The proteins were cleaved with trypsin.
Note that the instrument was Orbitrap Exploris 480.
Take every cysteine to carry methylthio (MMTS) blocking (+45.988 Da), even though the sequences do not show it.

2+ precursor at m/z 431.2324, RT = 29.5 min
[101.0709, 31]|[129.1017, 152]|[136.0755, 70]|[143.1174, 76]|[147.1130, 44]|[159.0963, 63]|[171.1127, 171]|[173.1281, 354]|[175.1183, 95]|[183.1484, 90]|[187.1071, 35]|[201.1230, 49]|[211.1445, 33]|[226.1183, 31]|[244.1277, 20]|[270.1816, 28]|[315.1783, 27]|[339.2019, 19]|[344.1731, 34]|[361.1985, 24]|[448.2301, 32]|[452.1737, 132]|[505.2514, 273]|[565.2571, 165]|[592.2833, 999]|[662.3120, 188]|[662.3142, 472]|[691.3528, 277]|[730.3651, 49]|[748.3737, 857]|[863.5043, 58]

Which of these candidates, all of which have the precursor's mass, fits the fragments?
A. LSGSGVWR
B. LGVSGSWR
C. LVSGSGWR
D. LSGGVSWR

Best fit: B
The number of matched b and y ions is 4 for A, 9 for B, 4 for C and 5 for D.

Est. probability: 99%
Fragment ions: 143.1174 = a2 | 171.1127 = b2 | 175.1183 = y1 | 187.1071 = internal VS | 226.1183 = internal GVS-H2O | 244.1277 = internal GVS | 270.1816 = b3 | 339.2019 = b4-H2O | 344.1731 = y2-NH3 | 361.1985 = y2 | 448.2301 = y3 | 505.2514 = y4 | 592.2833 = y5 | 691.3528 = y6 | 730.3651 = y7-H2O | 748.3737 = y7